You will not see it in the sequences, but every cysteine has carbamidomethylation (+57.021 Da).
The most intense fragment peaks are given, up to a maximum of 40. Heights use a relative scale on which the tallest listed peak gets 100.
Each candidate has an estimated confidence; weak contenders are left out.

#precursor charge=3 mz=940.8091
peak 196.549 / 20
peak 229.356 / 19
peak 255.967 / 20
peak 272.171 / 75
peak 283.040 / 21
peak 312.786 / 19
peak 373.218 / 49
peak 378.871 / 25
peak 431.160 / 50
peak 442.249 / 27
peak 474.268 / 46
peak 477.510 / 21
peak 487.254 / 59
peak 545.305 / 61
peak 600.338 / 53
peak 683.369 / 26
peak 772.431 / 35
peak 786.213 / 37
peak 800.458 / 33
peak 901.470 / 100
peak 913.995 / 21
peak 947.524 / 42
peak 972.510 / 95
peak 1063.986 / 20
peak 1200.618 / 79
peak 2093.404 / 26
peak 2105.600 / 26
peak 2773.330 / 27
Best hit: VPFLEITFPSMDSGVDLAENLATTPR
Match confidence: 90%
Modifications: none
Elemental formula: C126H198N30O41S
Theoretical neutral mass: 2819.4051 Da
Precursor error: +0.1 ppm
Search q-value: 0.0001
From protein: Sulfotransferase (LOC115584909, A0A671VKR8)
Residues: 95-120
Neutral mass: 2819.405 Da
Residues whose order the peaks leave open: V1-T7, P9-V15, D16-L17, N20-L21, P25-R26
Peak annotations: 901.47 y8, 972.51 y9, 1200.62 y11, 272.17 y2, 545.31 y5, 487.25 int PFLE, 600.34 int PFLEI, 431.16 int PSMD, 373.22 y3, 474.27 y4, 947.52 b8, 772.43 y7, 800.46 b7

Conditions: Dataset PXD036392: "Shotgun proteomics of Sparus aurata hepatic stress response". The material is from Sparus aurata. Sample details: material: liver; trial: net handling; time: 45 days. The peptides come from proteins digested with trypsin. Mass spectrometer used: Q Exactive.